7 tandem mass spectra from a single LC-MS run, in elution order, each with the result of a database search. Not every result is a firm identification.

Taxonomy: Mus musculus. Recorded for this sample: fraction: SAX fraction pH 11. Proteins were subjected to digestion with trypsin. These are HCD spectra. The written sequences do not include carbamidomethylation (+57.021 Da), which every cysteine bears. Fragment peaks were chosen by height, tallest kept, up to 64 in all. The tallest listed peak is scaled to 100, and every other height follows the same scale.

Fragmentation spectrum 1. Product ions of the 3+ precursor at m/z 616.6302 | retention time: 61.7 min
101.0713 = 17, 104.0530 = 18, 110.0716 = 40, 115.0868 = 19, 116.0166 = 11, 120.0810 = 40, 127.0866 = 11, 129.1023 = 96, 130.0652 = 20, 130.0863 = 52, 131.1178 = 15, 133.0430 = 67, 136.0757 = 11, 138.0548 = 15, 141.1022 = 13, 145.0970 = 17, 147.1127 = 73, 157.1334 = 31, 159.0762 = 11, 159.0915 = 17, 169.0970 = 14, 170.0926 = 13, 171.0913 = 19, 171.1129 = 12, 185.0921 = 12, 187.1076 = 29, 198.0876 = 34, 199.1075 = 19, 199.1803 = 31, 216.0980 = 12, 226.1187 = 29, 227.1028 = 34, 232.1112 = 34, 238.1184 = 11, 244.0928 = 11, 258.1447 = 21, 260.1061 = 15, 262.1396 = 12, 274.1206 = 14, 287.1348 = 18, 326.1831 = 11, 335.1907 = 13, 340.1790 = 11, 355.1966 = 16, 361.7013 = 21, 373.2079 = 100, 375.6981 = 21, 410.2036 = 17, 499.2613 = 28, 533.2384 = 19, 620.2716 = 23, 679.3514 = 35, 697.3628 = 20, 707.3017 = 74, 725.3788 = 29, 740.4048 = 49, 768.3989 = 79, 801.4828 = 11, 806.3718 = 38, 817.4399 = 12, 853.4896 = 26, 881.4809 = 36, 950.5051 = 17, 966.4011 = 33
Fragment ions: 147.1127 y1, 373.2079 y3, 187.1076 y3++, 533.2384 y4, 620.2716 y5, 707.3017 y6, 806.3718 y7, 966.4011 y8, 499.2613 b5, 697.3628 b7, 768.3989 b8, 881.4809 b9, 129.1023 y1-H2O, 130.0863 y1-NH3, 258.1447 y2-H2O, 355.1966 y3-H2O, 679.3514 b7-H2O, 340.1790 b7-H2O++, 375.6981 b8-H2O++, 740.4048 a8, 853.4896 a9, 171.1129 int GL, 199.1075 int PT, 227.1028 int PE, 232.1112 int CV-CO, 260.1061 int CV, 274.1206 int LC, 133.0430 Imm-C(cam)
ID: DRGLGPTALCVSSCPEK picked at isotope +1 - confident, 99%
Elemental formula: C75H127N23O27S2 | Protein's organism: Mus musculus

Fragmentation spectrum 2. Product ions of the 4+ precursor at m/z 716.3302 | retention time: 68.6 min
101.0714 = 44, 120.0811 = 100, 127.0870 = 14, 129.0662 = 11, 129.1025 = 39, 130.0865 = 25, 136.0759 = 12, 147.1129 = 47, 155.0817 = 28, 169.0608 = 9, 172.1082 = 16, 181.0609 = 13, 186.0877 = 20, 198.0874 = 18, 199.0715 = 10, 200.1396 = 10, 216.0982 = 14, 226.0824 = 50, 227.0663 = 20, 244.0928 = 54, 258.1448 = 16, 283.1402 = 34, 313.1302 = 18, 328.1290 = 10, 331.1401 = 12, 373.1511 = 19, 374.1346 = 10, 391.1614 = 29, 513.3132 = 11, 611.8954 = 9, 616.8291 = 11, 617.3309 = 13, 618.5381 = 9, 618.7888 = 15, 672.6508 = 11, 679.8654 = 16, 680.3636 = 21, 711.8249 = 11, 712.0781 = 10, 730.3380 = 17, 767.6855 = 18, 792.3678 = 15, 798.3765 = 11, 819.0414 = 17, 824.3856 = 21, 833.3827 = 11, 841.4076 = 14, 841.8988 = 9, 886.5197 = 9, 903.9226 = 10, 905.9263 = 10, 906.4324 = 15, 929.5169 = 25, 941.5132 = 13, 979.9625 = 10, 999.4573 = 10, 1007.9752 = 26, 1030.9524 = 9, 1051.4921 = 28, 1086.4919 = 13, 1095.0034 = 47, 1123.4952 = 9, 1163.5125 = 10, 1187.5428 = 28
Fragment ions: 147.1129 y1, 841.4076 y14++, 905.9263 y15++, 1007.9752 y17++, 1051.4921 y18++, 1095.0034 y19++, 730.3380 y19+++, 1187.5428 y21++, 824.3856 y22+++, 618.5381 y22++++, 244.0928 b2, 391.1614 b3, 129.1025 y1-H2O, 130.0865 y1-NH3, 258.1448 y2-H2O, 999.4573 y17-NH3++, 1086.4919 y19-NH3++, 226.0824 b2-H2O, 227.0663 b2-NH3, 373.1511 b3-H2O, 374.1346 b3-NH3, 101.0714 a1, 216.0982 a2, 711.8249 precursor-NH3++++, 127.0870 int PG-CO, 155.0817 int PG, 186.0877 int GQ, 283.1402 int PGQ, 120.0811 Imm-F, 136.0759 Imm-Y, 618.7888 y22++++ M+1, 712.0781 precursor-NH3++++ M+1, 906.4324 y15++ M+1
ID: QDFPGQSSGFEYSRSGNPTRNCLEK picked at isotope +1 - probable, 90%
Elemental formula: C120H181N37O43S | Protein's organism: Mus musculus

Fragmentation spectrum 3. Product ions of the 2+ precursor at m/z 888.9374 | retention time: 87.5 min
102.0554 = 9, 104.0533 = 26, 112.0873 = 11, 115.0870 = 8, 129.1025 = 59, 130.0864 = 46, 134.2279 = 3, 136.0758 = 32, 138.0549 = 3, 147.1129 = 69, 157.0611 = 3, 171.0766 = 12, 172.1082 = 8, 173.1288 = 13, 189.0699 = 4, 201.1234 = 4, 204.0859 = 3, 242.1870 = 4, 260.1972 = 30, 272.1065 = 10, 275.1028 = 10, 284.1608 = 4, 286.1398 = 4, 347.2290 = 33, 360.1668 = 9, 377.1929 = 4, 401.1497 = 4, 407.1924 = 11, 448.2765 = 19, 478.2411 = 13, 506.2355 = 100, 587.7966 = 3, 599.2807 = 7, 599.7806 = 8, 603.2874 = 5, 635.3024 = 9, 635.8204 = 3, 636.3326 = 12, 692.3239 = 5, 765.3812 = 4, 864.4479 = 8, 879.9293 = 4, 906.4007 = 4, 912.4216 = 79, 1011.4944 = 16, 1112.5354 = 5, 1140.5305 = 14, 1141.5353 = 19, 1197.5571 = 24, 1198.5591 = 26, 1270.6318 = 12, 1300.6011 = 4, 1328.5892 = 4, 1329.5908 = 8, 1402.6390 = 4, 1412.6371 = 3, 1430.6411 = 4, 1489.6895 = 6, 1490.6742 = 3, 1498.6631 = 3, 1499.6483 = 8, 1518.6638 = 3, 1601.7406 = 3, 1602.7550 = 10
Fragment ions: 147.1129 y1, 260.1972 y2, 347.2290 y3, 448.2765 y4, 636.3326 y6, 765.3812 y7, 864.4479 y8, 1270.6318 y12, 635.8204 y12++, 1141.5353 b10, 1198.5591 b11, 599.7806 b11++, 1329.5908 b12, 1430.6411 b13, 129.1025 y1-H2O, 130.0864 y1-NH3, 242.1870 y2-H2O, 1412.6371 b13-H2O, 1499.6483 b14-H2O, 1402.6390 a13, 879.9293 precursor-H2O++, 173.1288 int SL-CO, 189.0699 int GM, 201.1234 int SL, 286.1398 int VEG, 377.1929 int YGR, 407.1924 int PPPD, 635.3024 int PPPDVE, 102.0554 Imm-E, 104.0533 Imm-M, 112.0873 Imm-R-NH3, 136.0758 Imm-Y
ID: (carb)-SYGRPPPDVEGMTSLK - probable, 85%
Elemental formula: C76H121N21O26S | Protein's organism: Mus musculus

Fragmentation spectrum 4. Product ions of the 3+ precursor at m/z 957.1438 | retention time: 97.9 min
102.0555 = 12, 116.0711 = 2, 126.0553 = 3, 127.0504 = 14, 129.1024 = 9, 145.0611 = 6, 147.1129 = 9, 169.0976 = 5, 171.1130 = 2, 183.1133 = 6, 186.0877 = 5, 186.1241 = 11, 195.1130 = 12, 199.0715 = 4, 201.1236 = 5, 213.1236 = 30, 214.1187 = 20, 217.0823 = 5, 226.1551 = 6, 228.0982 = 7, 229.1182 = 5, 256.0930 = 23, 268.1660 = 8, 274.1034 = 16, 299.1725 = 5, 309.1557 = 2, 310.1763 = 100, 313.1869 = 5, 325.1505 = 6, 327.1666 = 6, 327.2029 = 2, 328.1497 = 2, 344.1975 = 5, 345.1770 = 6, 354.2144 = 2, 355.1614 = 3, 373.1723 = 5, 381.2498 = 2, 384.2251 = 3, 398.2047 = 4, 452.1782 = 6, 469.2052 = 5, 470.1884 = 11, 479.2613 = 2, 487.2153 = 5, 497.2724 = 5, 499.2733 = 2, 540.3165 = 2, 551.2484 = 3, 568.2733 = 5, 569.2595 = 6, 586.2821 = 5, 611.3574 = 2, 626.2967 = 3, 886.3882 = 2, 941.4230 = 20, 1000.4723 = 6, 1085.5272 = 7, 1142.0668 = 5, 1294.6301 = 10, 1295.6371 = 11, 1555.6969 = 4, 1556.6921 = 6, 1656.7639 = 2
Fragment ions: 147.1129 y1, 310.1763 y2, 626.2967 y5, 941.4230 y8, 1294.6301 y11, 1555.6969 y13, 145.0611 b2, 274.1034 b3, 373.1723 b4, 487.2153 b5, 586.2821 b6, 129.1024 y1-H2O, 127.0504 b2-H2O, 256.0930 b3-H2O, 355.1614 b4-H2O, 469.2052 b5-H2O, 470.1884 b5-NH3, 568.2733 b6-H2O, 569.2595 b6-NH3, 345.1770 a4, 171.1130 int IG, 183.1133 int VT-H2O, 186.1241 int VN-CO, 199.0715 int SE-H2O, 201.1236 int VT, 214.1187 int VN, 217.0823 int SE, 226.1551 int PK, 229.1182 int EV, 313.1869 int VNV, 327.2029 int NVI, 354.2144 int PKQ, 384.2251 int NVIG, 102.0555 Imm-E, 1295.6371 y11 M+1, 1556.6921 y13 M+1
ID: GSEVNVIGIGTSVVTCPKQPSMGCVYK picked at isotope +2 - possible, 55% / GSEVNVIGIGTSVVTCPKQ(deam)PSMGCVYK picked at isotope +1 - unlikely, 30%
Protein's organism: Mus musculus

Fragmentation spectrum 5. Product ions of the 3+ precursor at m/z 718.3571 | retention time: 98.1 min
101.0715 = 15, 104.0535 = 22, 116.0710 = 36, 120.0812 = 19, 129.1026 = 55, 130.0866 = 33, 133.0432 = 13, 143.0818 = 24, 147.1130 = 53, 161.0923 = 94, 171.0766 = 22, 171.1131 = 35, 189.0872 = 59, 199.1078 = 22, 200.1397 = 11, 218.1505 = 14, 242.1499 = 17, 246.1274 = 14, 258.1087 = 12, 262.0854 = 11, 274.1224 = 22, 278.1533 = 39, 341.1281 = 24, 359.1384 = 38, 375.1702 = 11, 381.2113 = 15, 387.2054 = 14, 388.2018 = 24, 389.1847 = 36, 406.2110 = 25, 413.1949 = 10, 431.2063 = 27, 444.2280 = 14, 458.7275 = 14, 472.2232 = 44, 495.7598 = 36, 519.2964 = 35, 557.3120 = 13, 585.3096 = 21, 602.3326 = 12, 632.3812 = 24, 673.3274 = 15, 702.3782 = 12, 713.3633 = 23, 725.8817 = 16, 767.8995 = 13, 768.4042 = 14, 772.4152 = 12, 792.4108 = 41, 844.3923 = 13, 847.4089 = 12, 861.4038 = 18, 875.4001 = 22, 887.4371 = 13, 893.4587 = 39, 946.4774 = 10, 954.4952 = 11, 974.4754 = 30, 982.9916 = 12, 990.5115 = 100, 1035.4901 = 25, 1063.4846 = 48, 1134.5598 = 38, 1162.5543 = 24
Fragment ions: 147.1130 y1, 278.1533 y2, 406.2110 y3, 519.2964 y4, 632.3812 y5, 792.4108 y6, 893.4587 y7, 990.5115 y8, 495.7598 y8++, 767.8995 y13++, 189.0872 b2, 861.4038 b8, 431.2063 b8++, 1063.4846 b10, 1162.5543 b11, 129.1026 y1-H2O, 130.0866 y1-NH3, 388.2018 y3-H2O, 389.1847 y3-NH3, 171.0766 b2-H2O, 258.1087 b3-H2O, 161.0923 a2, 1035.4901 a10, 1134.5598 a11, 171.1131 int AV, 199.1078 int PT, 242.1499 int LQ, 246.1274 int CL-CO, 262.0854 int TC, 274.1224 int CL, 341.1281 int PTC-H2O, 359.1384 int PTC, 375.1702 int TCL, 387.2054 int CLL, 472.2232 int PTCL, 585.3096 int PTCLL, 713.3633 int PTCLLQ, 101.0715 Imm-Q, 104.0535 Imm-M, 133.0432 Imm-C(cam), 768.4042 y13++ M+1
ID: TSSDNISRMAVPTCLLQMK picked at isotope +1 - confident, 99%
Elemental formula: C88H154N26O30S3 | Protein's organism: Mus musculus

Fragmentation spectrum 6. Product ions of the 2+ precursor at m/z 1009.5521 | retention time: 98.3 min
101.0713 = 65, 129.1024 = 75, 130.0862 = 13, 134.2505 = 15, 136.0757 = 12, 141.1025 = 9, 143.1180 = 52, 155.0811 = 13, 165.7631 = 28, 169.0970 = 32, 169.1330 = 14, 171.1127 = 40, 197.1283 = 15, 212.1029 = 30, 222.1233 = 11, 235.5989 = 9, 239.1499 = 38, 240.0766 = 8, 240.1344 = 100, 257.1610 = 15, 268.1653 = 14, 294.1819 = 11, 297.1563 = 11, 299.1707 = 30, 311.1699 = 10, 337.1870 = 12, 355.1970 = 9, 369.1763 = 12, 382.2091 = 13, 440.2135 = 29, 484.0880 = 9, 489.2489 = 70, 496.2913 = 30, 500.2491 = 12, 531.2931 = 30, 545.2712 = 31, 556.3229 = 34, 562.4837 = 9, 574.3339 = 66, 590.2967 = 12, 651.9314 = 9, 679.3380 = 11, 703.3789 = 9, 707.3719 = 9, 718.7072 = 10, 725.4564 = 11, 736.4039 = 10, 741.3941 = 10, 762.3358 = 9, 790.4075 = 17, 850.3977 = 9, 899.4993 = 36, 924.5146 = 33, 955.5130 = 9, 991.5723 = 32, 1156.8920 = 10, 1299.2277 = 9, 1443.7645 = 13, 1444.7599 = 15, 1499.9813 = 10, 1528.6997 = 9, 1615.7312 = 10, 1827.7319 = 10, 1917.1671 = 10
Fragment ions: 489.2489 y4, 590.2967 y5, 703.3789 y6, 899.4993 y8, 1443.7645 y13, 171.1127 b2, 299.1707 b3, 574.3339 b5, 129.1024 y1-H2O, 130.0862 y1-NH3, 556.3229 b5-H2O, 143.1180 a2, 268.1653 int PGI, 382.2091 int PGIN, 545.2712 int PGINY, 101.0713 Imm-Q, 136.0757 Imm-Y, 1444.7599 y13 M+1
ID: GIQKFPGINYPVLTPNMK picked at isotope +1 - probable, 90%
Elemental formula: C94H149N23O24S | Protein's organism: Mus musculus

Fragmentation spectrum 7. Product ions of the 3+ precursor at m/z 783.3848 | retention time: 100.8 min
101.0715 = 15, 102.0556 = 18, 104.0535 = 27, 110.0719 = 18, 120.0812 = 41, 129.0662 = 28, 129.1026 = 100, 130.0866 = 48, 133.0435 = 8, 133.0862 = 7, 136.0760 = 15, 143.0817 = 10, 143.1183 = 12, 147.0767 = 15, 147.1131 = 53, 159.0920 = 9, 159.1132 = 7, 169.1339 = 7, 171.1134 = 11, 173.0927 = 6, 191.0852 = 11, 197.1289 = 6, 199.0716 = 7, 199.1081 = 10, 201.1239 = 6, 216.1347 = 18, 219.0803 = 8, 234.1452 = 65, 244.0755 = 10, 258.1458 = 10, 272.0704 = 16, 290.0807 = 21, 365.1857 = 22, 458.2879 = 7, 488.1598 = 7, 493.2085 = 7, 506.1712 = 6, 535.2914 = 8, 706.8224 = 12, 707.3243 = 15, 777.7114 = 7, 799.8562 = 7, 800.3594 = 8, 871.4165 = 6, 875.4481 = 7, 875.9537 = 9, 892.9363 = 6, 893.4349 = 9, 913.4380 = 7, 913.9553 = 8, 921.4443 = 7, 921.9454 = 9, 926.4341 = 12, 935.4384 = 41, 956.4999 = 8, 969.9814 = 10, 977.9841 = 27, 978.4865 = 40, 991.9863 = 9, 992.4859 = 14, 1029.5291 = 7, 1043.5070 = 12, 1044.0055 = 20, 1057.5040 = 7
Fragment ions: 147.1131 y1, 234.1452 y2, 365.1857 y3, 535.2914 y5, 1029.5291 y18++, 290.0807 b2, 706.8224 b11++, 935.4384 b16++, 991.9863 b17++, 1057.5040 b18++, 129.1026 y1-H2O, 130.0866 y1-NH3, 216.1347 y2-H2O, 272.0704 b2-H2O, 506.1712 b4-H2O, 799.8562 b13-H2O++, 800.3594 b13-NH3++, 926.4341 b16-H2O++, 102.0556 a1, 143.1183 int GI-CO, 169.1339 int PV-CO, 171.1134 int GI, 191.0852 int MS-CO, 197.1289 int PV, 219.0803 int MS, 104.0535 Imm-M, 120.0812 Imm-F, 133.0435 Imm-C(cam), 707.3243 b11++ M+1, 992.4859 b17++ M+1
ID: ECFSVFTNRRDFGPVGIMSK picked at isotope +1 - probable, 90%
Elemental formula: C103H159N29O30S2 | Protein's organism: Mus musculus